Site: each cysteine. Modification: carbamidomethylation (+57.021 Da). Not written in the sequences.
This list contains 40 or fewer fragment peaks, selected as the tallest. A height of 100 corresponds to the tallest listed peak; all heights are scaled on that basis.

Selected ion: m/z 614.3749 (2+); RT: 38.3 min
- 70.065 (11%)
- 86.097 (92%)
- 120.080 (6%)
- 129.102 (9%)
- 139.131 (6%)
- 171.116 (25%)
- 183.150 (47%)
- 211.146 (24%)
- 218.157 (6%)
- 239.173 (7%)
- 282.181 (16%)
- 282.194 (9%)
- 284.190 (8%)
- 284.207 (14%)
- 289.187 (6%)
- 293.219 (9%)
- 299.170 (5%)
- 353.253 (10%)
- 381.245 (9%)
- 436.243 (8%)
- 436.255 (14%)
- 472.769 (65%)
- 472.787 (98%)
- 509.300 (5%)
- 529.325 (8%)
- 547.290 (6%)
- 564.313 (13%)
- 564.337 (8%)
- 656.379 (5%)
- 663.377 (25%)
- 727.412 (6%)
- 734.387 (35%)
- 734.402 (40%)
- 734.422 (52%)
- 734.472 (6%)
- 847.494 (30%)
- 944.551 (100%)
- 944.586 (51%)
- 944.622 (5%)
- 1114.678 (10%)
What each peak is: 289.187 [y3 +AAK], 436.255 [y4 +F], 564.313 [y5 +Q], 663.377 [y6 +V], 734.422 [y7 +A], 847.494 [y8 +L], 944.551 [y9 +P], 472.787 [y9 2+], 529.325 [y10 2+ +L], 1114.678 [y11 +G], 171.116 [b2 +IG], 381.245 [b4 +LP], 129.102 [y1-H2O], 547.290 [y5-NH3], 353.253 [a4], 183.150 [internal LP-CO], 211.146 [internal LP], 282.181 [internal PLA], 299.170 [internal AVQ], 656.379 [internal PLAVQF], 70.065 [immonium P], 86.097 [immonium L/I], 120.080 [immonium F]
Best candidate: IGLPLAVQFAAK, 99%
Calculated monoisotopic mass: 1226.7387 Da
Precursor error: -2.8 ppm
Matched intensity: 68%
Cleavages seen: 9 of 11
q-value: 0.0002
Observed mass: 1226.735 Da

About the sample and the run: The sample is from Streptomyces globisporus. Sample conditions: material: mycelium; setting: rhizosphere isolate of wild medicinal plants; medium: ISP-4 broth; time: 3 days growth; extract: intracellular proteins, tryptic digest. Proteolysis: trypsin. The mass spectrometer was TripleTOF 5600.